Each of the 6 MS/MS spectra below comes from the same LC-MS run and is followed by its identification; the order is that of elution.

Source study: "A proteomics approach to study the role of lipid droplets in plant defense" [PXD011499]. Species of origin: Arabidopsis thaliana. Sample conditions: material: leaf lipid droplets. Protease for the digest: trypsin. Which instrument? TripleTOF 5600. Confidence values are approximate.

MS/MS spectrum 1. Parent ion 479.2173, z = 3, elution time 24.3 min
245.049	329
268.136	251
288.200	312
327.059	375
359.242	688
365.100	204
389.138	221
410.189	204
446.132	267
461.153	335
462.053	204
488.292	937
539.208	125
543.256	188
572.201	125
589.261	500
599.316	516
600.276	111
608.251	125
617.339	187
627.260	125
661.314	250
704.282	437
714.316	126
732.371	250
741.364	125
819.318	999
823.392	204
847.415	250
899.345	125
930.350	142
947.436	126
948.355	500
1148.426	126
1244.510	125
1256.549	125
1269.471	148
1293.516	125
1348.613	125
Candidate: SSREEDDEEALR
Chance of being right: 0.99
Could also be: n/a
Molecular formula: C55H90N18O27
Ion assignments: 288.200: y2 | 359.242: y3 | 488.292: y4 | 617.339: y5 | 1348.613: y11 | 589.261: b5 | 704.282: b6 | 819.318: b7 | 948.355: b8 | 539.208: b9^2 | 1148.426: b10 | 599.316: y5-18 | 930.350: b8-18 | 1244.510: b11-17

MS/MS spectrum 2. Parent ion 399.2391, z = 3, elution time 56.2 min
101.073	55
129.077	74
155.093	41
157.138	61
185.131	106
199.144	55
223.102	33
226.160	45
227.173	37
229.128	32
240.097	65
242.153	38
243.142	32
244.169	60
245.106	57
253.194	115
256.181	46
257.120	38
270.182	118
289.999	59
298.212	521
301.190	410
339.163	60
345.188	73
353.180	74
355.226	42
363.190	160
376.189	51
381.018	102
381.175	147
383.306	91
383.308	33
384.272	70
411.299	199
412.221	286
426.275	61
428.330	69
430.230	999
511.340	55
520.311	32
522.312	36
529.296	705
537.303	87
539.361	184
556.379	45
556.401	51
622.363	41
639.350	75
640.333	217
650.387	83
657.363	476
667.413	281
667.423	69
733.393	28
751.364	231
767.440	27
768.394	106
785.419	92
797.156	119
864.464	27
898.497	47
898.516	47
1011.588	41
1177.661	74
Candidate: IALLQQVEGPK
Chance of being right: 0.99
Could also be: n/a
Molecular formula: C54H94N14O16
Ion assignments: 244.169: y2 | 301.190: y3 | 430.230: y4 | 529.296: y5 | 657.363: y6 | 785.419: y7 | 898.497: y8 | 1011.588: y9 | 185.131: b2 | 298.212: b3 | 411.299: b4 | 539.361: b5 | 667.413: b6 | 412.221: y4-18 | 639.350: y6-18 | 640.333: y6-17 | 768.394: y7-17 | 650.387: b6-17 | 383.306: a4 | 242.153: int LQ | 426.275: int ALLQ | 101.073: imm Q

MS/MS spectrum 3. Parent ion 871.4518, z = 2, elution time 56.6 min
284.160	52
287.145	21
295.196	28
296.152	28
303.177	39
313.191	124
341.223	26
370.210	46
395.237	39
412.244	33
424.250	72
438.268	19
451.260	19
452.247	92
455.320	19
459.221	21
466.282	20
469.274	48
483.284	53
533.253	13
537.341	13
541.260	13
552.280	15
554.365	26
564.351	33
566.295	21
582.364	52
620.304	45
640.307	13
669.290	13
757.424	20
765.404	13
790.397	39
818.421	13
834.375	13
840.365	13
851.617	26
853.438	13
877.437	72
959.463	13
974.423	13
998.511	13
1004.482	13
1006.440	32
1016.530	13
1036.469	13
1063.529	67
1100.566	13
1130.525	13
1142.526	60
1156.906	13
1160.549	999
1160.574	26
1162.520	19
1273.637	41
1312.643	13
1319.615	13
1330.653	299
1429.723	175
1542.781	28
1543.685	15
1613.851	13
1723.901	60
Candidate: QALVGLPGESGLSTEQR
Chance of being right: 0.99
Could also be: n/a
Molecular formula: C73H124N22O27
Ion assignments: 303.177: y2 | 620.304: y5 | 790.397: y7 | 877.437: y8 | 1160.549: y11 | 1273.637: y12 | 1330.653: y13 | 1429.723: y14 | 1613.851: y16 | 313.191: b3 | 469.274: b5 | 582.364: b6 | 1142.526: y11-18 | 1312.643: y13-18 | 451.260: b5-18 | 452.247: b5-17 | 564.351: b6-18 | 554.365: a6 | 541.260: int PGESGL

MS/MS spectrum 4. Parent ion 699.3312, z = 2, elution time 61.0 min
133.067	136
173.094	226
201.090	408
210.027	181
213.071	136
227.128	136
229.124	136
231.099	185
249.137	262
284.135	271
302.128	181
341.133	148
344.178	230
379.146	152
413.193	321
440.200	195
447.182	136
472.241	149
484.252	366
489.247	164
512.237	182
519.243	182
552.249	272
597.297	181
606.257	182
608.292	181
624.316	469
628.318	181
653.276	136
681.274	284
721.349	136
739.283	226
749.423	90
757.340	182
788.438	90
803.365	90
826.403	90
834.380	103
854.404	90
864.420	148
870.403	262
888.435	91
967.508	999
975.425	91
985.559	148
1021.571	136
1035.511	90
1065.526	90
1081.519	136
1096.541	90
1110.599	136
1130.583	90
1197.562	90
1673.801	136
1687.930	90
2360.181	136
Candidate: AETEPLEFHPLD
Chance of being right: 0.99
Could also be: n/a
Molecular formula: C63H92N14O22
Ion assignments: 344.178: y3 | 628.318: y5 | 757.340: y6 | 967.508: y8 | 484.252: y8^2 | 1096.541: y9 | 1197.562: y10 | 201.090: b2 | 229.124: y2-18 | 173.094: a2

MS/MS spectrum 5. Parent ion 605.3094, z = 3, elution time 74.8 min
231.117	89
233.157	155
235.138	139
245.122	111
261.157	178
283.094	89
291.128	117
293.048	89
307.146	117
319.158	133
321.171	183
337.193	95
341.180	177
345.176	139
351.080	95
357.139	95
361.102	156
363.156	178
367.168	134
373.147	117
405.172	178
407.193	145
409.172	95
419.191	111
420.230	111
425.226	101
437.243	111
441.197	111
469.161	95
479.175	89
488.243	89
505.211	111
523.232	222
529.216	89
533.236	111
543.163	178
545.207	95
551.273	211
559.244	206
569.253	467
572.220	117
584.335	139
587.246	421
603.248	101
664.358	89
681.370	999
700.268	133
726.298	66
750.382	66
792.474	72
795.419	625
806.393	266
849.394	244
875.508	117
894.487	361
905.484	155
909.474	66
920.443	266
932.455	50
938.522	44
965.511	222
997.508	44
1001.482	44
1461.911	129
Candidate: IFADDSSLAVNPFYVR
Chance of being right: 0.90
Could also be: n/a
Molecular formula: C84H124N20O25
Ion assignments: 437.243: y3 | 681.370: y5 | 795.419: y6 | 894.487: y7 | 965.511: y8 | 261.157: b2 | 849.394: b8 | 920.443: b9 | 420.230: y3-17 | 664.358: y5-17 | 1001.482: b10-18

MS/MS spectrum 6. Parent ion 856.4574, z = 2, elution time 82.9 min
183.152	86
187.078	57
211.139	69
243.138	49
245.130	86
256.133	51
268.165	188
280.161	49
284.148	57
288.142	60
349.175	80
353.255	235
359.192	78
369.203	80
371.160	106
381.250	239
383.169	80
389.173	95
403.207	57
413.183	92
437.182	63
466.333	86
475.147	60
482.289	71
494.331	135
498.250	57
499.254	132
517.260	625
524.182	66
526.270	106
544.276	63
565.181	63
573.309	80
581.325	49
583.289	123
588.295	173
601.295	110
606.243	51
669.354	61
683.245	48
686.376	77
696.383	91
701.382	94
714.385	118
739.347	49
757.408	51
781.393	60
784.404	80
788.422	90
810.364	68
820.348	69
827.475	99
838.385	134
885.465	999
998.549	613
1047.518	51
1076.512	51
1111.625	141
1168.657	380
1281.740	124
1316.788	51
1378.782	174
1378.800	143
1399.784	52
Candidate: EGFPLGIIPSLAPASDK
Chance of being right: 0.99
Could also be: n/a
Molecular formula: C79H126N18O24
Ion assignments: 349.175: y3 | 517.260: y5 | 588.295: y6 | 701.382: y7 | 788.422: y8 | 885.465: y9 | 998.549: y10 | 1111.625: y11 | 1168.657: y12 | 1281.740: y13 | 1378.800: y14 | 544.276: b5 | 601.295: b6 | 714.385: b7 | 827.475: b8 | 499.254: y5-18 | 413.183: b4-18 | 526.270: b5-18 | 583.289: b6-18 | 696.383: b7-18 | 245.130: int FP | 268.165: int PLG | 381.250: int PLGI | 494.331: int PLGII